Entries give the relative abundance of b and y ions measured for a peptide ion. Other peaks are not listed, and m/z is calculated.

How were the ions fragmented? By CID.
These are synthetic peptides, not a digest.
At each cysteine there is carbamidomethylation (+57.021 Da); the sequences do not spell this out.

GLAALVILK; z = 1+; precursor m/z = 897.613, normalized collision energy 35
m/z 260.197, Int. 6 [y2]
m/z 313.187, Int. 76 [b4]
m/z 373.281, Int. 138 [y3]
m/z 426.271, Int. 319 [b5]
m/z 472.349, Int. 127 [y4]
m/z 525.340, Int. 881 [b6]
m/z 585.433, Int. 63 [y5]
m/z 638.424, Int. 999 [b7]
m/z 656.471, Int. 70 [y6]
m/z 727.508, Int. 50 [y7]
m/z 751.508, Int. 249 [b8]
m/z 840.592, Int. 3 [y8]

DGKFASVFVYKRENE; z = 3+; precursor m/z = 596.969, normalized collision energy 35
m/z 173.056, Int. 1 [b2]
m/z 260.132, Int. 3 [b5++]
m/z 262.103, Int. 9 [y2]
m/z 274.127, Int. 2 [y4++]
m/z 301.151, Int. 14 [b3]
m/z 338.175, Int. 17 [y5++]
m/z 353.182, Int. 6 [b7++]
m/z 391.146, Int. 7 [y3]
m/z 419.706, Int. 74 [y6++]
m/z 426.716, Int. 16 [b8++]
m/z 448.219, Int. 47 [b4]
m/z 476.250, Int. 14 [b9++]
m/z 519.256, Int. 32 [b5]
m/z 542.775, Int. 80 [y8++]
m/z 547.247, Int. 113 [y4]
m/z 557.782, Int. 18 [b10++]
m/z 592.309, Int. 1 [y9++]
m/z 606.288, Int. 22 [b6]
m/z 621.830, Int. 7 [b11++]
m/z 635.825, Int. 117 [y10++]
m/z 671.344, Int. 430 [y11++]
m/z 675.342, Int. 112 [y5]
m/z 699.880, Int. 26 [b12++]
m/z 705.357, Int. 88 [b7]
m/z 744.878, Int. 999 [y12++]
m/z 764.401, Int. 62 [b13++]
m/z 808.925, Int. 18 [y13++]
m/z 821.423, Int. 110 [b14++]
m/z 837.436, Int. 19 [y14++]
m/z 838.405, Int. 210 [y6]
m/z 852.425, Int. 75 [b8]
m/z 937.474, Int. 67 [y7]
m/z 951.493, Int. 31 [b9]
m/z 1084.542, Int. 30 [y8]
m/z 1114.557, Int. 7 [b10]
m/z 1183.611, Int. 1 [y9]
m/z 1242.652, Int. 1 [b11]
m/z 1270.643, Int. 2 [y10]
m/z 1398.753, Int. 1 [b12]

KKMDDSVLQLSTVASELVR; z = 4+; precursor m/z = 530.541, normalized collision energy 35
m/z 168.426, Int. 2 [b4+++]
m/z 175.119, Int. 140 [y1]
m/z 194.139, Int. 7 [y3++]
m/z 252.136, Int. 25 [b4++]
m/z 257.197, Int. 13 [b2]
m/z 274.187, Int. 232 [y2]
m/z 302.177, Int. 158 [y5++]
m/z 306.497, Int. 9 [b8+++]
m/z 309.649, Int. 24 [b5++]
m/z 337.695, Int. 121 [y6++]
m/z 349.183, Int. 30 [b9+++]
m/z 353.165, Int. 24 [b6++]
m/z 387.229, Int. 427 [y7++]
m/z 387.271, Int. 427 [y3]
m/z 388.238, Int. 110 [b3]
m/z 402.700, Int. 126 [b7++]
m/z 415.888, Int. 161 [b11+++]
m/z 437.753, Int. 237 [y8++]
m/z 459.242, Int. 247 [b8++]
m/z 481.269, Int. 84 [y9++]
m/z 482.594, Int. 350 [b13+++]
m/z 503.265, Int. 177 [b4]
m/z 506.273, Int. 829 [b14+++]
m/z 516.314, Int. 446 [y4]
m/z 523.271, Int. 35 [b9++]
m/z 535.284, Int. 101 [b15+++]
m/z 537.811, Int. 21 [y10++]
m/z 578.298, Int. 142 [b16+++]
m/z 579.813, Int. 207 [b10++]
m/z 601.841, Int. 81 [y11++]
m/z 603.346, Int. 586 [y5]
m/z 615.992, Int. 171 [b17+++]
m/z 618.292, Int. 75 [b5]
m/z 623.329, Int. 378 [b11++]
m/z 649.015, Int. 355 [b18+++]
m/z 658.383, Int. 111 [y12++]
m/z 673.853, Int. 344 [b12++]
m/z 674.383, Int. 999 [y6]
m/z 705.324, Int. 92 [b6]
m/z 723.387, Int. 769 [b13++]
m/z 751.433, Int. 37 [y14++]
m/z 758.906, Int. 457 [b14++]
m/z 773.452, Int. 78 [y7]
m/z 802.422, Int. 77 [b15++]
m/z 804.392, Int. 57 [b7]
m/z 866.943, Int. 383 [b16++]
m/z 874.499, Int. 52 [y8]
m/z 917.476, Int. 21 [b8]
m/z 923.485, Int. 123 [b17++]
m/z 961.531, Int. 15 [y9]
m/z 996.028, Int. 1 [y18++]
m/z 1045.535, Int. 4 [b9]

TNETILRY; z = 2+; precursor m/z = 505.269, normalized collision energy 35
m/z 182.081, Int. 301 [y1]
m/z 216.098, Int. 541 [b2]
m/z 282.679, Int. 5 [y4++]
m/z 333.203, Int. 4 [y5++]
m/z 338.182, Int. 638 [y2]
m/z 345.140, Int. 410 [b3]
m/z 397.724, Int. 58 [y6++]
m/z 414.732, Int. 787 [b7++]
m/z 446.188, Int. 241 [b4]
m/z 451.266, Int. 999 [y3]
m/z 454.745, Int. 83 [y7++]
m/z 559.272, Int. 231 [b5]
m/z 564.350, Int. 575 [y4]
m/z 665.398, Int. 804 [y5]
m/z 672.356, Int. 153 [b6]
m/z 794.441, Int. 928 [y6]
m/z 828.457, Int. 577 [b7]
m/z 908.484, Int. 22 [y7]

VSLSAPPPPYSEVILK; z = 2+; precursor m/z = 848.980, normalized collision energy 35
m/z 260.197, Int. 3 [y2]
m/z 300.192, Int. 1 [b3]
m/z 373.281, Int. 2 [y3]
m/z 387.224, Int. 4 [b4]
m/z 458.261, Int. 92 [b5]
m/z 472.349, Int. 4 [y4]
m/z 474.774, Int. 2 [y8++]
m/z 523.300, Int. 50 [y9++]
m/z 555.314, Int. 4 [b6]
m/z 571.826, Int. 27 [y10++]
m/z 601.392, Int. 1 [y5]
m/z 620.353, Int. 778 [y11++]
m/z 652.366, Int. 4 [b7]
m/z 655.871, Int. 34 [y12++]
m/z 688.424, Int. 3 [y6]
m/z 699.387, Int. 8 [y13++]
m/z 749.419, Int. 1 [b8]
m/z 755.929, Int. 25 [y14++]
m/z 799.445, Int. 4 [y15++]
m/z 851.487, Int. 1 [y7]
m/z 948.540, Int. 4 [y8]
m/z 1009.535, Int. 4 [b10]
m/z 1045.593, Int. 31 [y9]
m/z 1096.567, Int. 1 [b11]
m/z 1142.646, Int. 82 [y10]
m/z 1225.610, Int. 1 [b12]
m/z 1239.698, Int. 999 [y11]
m/z 1310.735, Int. 22 [y12]
m/z 1324.678, Int. 2 [b13]
m/z 1397.767, Int. 12 [y13]
m/z 1437.762, Int. 5 [b14]
m/z 1550.846, Int. 4 [b15]

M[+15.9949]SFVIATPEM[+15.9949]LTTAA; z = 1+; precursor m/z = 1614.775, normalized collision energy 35
m/z 481.212, Int. 4 [b4]
m/z 594.296, Int. 12 [b5]
m/z 623.307, Int. 12 [y6]
m/z 665.333, Int. 20 [b6]
m/z 752.349, Int. 2 [y7]
m/z 766.380, Int. 73 [b7]
m/z 849.402, Int. 922 [y8]
m/z 863.433, Int. 8 [b8]
m/z 950.450, Int. 395 [y9]
m/z 992.476, Int. 23 [b9]
m/z 1021.487, Int. 178 [y10]
m/z 1134.571, Int. 134 [y11]
m/z 1139.511, Int. 59 [b10]
m/z 1233.640, Int. 24 [y12]
m/z 1252.595, Int. 239 [b11]
m/z 1353.643, Int. 252 [b12]
m/z 1380.708, Int. 42 [y13]
m/z 1454.691, Int. 259 [b13]
m/z 1467.740, Int. 12 [y14]
m/z 1525.728, Int. 999 [b14]

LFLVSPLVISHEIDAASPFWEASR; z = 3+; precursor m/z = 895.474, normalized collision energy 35
m/z 261.160, Int. 46 [b2]
m/z 262.151, Int. 9 [y2]
m/z 333.188, Int. 41 [y3]
m/z 374.244, Int. 128 [b3]
m/z 398.193, Int. 6 [y6++]
m/z 446.719, Int. 132 [y7++]
m/z 462.231, Int. 49 [y4]
m/z 473.312, Int. 76 [b4]
m/z 490.235, Int. 81 [y8++]
m/z 525.754, Int. 26 [y9++]
m/z 560.344, Int. 65 [b5]
m/z 561.272, Int. 42 [y10++]
m/z 618.786, Int. 25 [y11++]
m/z 648.310, Int. 103 [y5]
m/z 657.397, Int. 22 [b6]
m/z 668.387, Int. 36 [b12++]
m/z 675.328, Int. 73 [y12++]
m/z 724.929, Int. 85 [b13++]
m/z 739.849, Int. 24 [y13++]
m/z 770.481, Int. 42 [b7]
m/z 782.443, Int. 173 [b14++]
m/z 795.378, Int. 107 [y6]
m/z 808.379, Int. 75 [y14++]
m/z 817.961, Int. 192 [b15++]
m/z 851.895, Int. 86 [y15++]
m/z 853.480, Int. 548 [b16++]
m/z 869.549, Int. 55 [b8]
m/z 892.431, Int. 17 [y7]
m/z 908.437, Int. 76 [y16++]
m/z 945.522, Int. 8 [b18++]
m/z 979.463, Int. 564 [y8]
m/z 982.634, Int. 19 [b9]
m/z 1014.513, Int. 21 [y18++]
m/z 1050.500, Int. 201 [y9]
m/z 1063.039, Int. 504 [y19++]
m/z 1069.666, Int. 10 [b10]
m/z 1106.555, Int. 975 [y20++]
m/z 1112.096, Int. 40 [b20++]
m/z 1121.537, Int. 79 [y10]
m/z 1156.089, Int. 556 [y21++]
m/z 1176.617, Int. 44 [b21++]
m/z 1206.724, Int. 14 [b11]
m/z 1212.632, Int. 999 [y22++]
m/z 1236.564, Int. 187 [y11]
m/z 1255.652, Int. 42 [b23++]
m/z 1335.767, Int. 22 [b12]
m/z 1349.648, Int. 10 [y12]
m/z 1448.851, Int. 22 [b13]
m/z 1563.878, Int. 15 [b14]
m/z 1615.750, Int. 11 [y14]
m/z 1634.915, Int. 10 [b15]
m/z 1702.782, Int. 9 [y15]
m/z 1705.952, Int. 30 [b16]
m/z 1792.984, Int. 32 [b17]

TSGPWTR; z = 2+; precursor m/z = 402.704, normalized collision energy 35
m/z 175.119, Int. 21 [y1]
m/z 189.087, Int. 287 [b2]
m/z 246.108, Int. 22 [b3]
m/z 276.167, Int. 59 [y2]
m/z 280.153, Int. 102 [y4++]
m/z 308.664, Int. 435 [y5++]
m/z 343.161, Int. 13 [b4]
m/z 352.180, Int. 58 [y6++]
m/z 462.246, Int. 42 [y3]
m/z 529.241, Int. 16 [b5]
m/z 559.299, Int. 165 [y4]
m/z 616.320, Int. 999 [y5]
m/z 630.288, Int. 24 [b6]
m/z 703.352, Int. 60 [y6]

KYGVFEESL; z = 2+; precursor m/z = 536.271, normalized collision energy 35
m/z 219.134, Int. 376 [y2]
m/z 292.166, Int. 74 [b2]
m/z 298.166, Int. 2 [b5++]
m/z 348.177, Int. 151 [y3]
m/z 349.187, Int. 41 [b3]
m/z 362.687, Int. 5 [b6++]
m/z 427.208, Int. 41 [b7++]
m/z 448.255, Int. 999 [b4]
m/z 470.724, Int. 354 [b8++]
m/z 477.219, Int. 196 [y4]
m/z 595.324, Int. 423 [b5]
m/z 624.288, Int. 738 [y5]
m/z 723.356, Int. 32 [y6]
m/z 724.366, Int. 443 [b6]
m/z 780.377, Int. 98 [y7]
m/z 853.409, Int. 754 [b7]
m/z 940.441, Int. 659 [b8]
m/z 943.441, Int. 11 [y8]

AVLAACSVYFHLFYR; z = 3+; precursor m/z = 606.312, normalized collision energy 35
m/z 171.113, Int. 3 [b2]
m/z 175.119, Int. 1 [y1]
m/z 243.129, Int. 3 [y3++]
m/z 284.197, Int. 47 [b3]
m/z 338.182, Int. 1 [y2]
m/z 355.234, Int. 39 [b4]
m/z 368.200, Int. 4 [y5++]
m/z 426.271, Int. 25 [b5]
m/z 441.735, Int. 11 [y6++]
m/z 485.251, Int. 7 [y3]
m/z 523.266, Int. 74 [y7++]
m/z 572.801, Int. 16 [y8++]
m/z 586.302, Int. 27 [b6]
m/z 598.335, Int. 7 [y4]
m/z 610.300, Int. 1 [b11++]
m/z 616.317, Int. 39 [y9++]
m/z 666.842, Int. 2 [b12++]
m/z 673.334, Int. 6 [b7]
m/z 696.332, Int. 194 [y10++]
m/z 731.850, Int. 279 [y11++]
m/z 735.394, Int. 5 [y5]
m/z 740.376, Int. 1 [b13++]
m/z 767.369, Int. 355 [y12++]
m/z 772.402, Int. 16 [b8]
m/z 821.908, Int. 5 [b14++]
m/z 823.911, Int. 999 [y13++]
m/z 873.445, Int. 4 [y14++]
m/z 882.462, Int. 1 [y6]
m/z 935.466, Int. 3 [b9]
m/z 1045.525, Int. 4 [y7]
m/z 1082.534, Int. 1 [b10]
m/z 1144.594, Int. 1 [y8]
m/z 1219.593, Int. 1 [b11]
m/z 1231.626, Int. 1 [y9]
m/z 1533.731, Int. 1 [y12]

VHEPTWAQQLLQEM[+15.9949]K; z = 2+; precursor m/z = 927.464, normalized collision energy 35
m/z 294.148, Int. 27 [y2]
m/z 366.177, Int. 379 [b3]
m/z 423.191, Int. 35 [y3]
m/z 453.242, Int. 1 [y7++]
m/z 463.230, Int. 2 [b4]
m/z 475.230, Int. 1 [b8++]
m/z 517.271, Int. 4 [y8++]
m/z 539.259, Int. 6 [b9++]
m/z 551.249, Int. 96 [y4]
m/z 564.278, Int. 23 [b5]
m/z 595.801, Int. 2 [b10++]
m/z 645.829, Int. 17 [y10++]
m/z 652.343, Int. 5 [b11++]
m/z 664.333, Int. 111 [y5]
m/z 696.353, Int. 15 [y11++]
m/z 716.373, Int. 7 [b12++]
m/z 744.879, Int. 65 [y12++]
m/z 750.357, Int. 117 [b6]
m/z 777.417, Int. 140 [y6]
m/z 780.894, Int. 22 [b13++]
m/z 809.401, Int. 96 [y13++]
m/z 821.394, Int. 104 [b7]
m/z 854.412, Int. 34 [b14++]
m/z 877.930, Int. 177 [y14++]
m/z 905.476, Int. 108 [y7]
m/z 949.453, Int. 63 [b8]
m/z 1033.535, Int. 108 [y8]
m/z 1077.511, Int. 77 [b9]
m/z 1104.572, Int. 269 [y9]
m/z 1190.595, Int. 134 [b10]
m/z 1290.651, Int. 95 [y10]
m/z 1303.679, Int. 225 [b11]
m/z 1391.699, Int. 21 [y11]
m/z 1431.738, Int. 134 [b12]
m/z 1488.752, Int. 999 [y12]
m/z 1560.781, Int. 119 [b13]
m/z 1617.794, Int. 272 [y13]
m/z 1707.816, Int. 12 [b14]

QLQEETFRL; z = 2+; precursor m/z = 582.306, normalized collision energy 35
m/z 242.150, Int. 144 [b2]
m/z 288.203, Int. 259 [y2]
m/z 333.184, Int. 7 [y5++]
m/z 370.208, Int. 131 [b3]
m/z 397.706, Int. 24 [y6++]
m/z 435.271, Int. 464 [y3]
m/z 461.735, Int. 233 [y7++]
m/z 499.251, Int. 341 [b4]
m/z 516.759, Int. 978 [b8++]
m/z 518.277, Int. 109 [y8++]
m/z 536.319, Int. 999 [y4]
m/z 628.294, Int. 81 [b5]
m/z 665.362, Int. 658 [y5]
m/z 729.341, Int. 23 [b6]
m/z 794.404, Int. 727 [y6]
m/z 876.410, Int. 21 [b7]
m/z 922.463, Int. 483 [y7]
m/z 1032.511, Int. 39 [b8]
m/z 1035.547, Int. 21 [y8]

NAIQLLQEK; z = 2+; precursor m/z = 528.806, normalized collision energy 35
m/z 186.087, Int. 140 [b2]
m/z 276.155, Int. 78 [y2]
m/z 299.171, Int. 538 [b3]
m/z 379.724, Int. 28 [y6++]
m/z 404.214, Int. 297 [y3]
m/z 427.230, Int. 87 [b4]
m/z 436.266, Int. 193 [y7++]
m/z 471.785, Int. 46 [y8++]
m/z 517.298, Int. 257 [y4]
m/z 540.314, Int. 98 [b5]
m/z 630.382, Int. 315 [y5]
m/z 653.398, Int. 290 [b6]
m/z 758.441, Int. 999 [y6]
m/z 781.457, Int. 97 [b7]
m/z 871.525, Int. 581 [y7]
m/z 910.499, Int. 122 [b8]
m/z 942.562, Int. 13 [y8]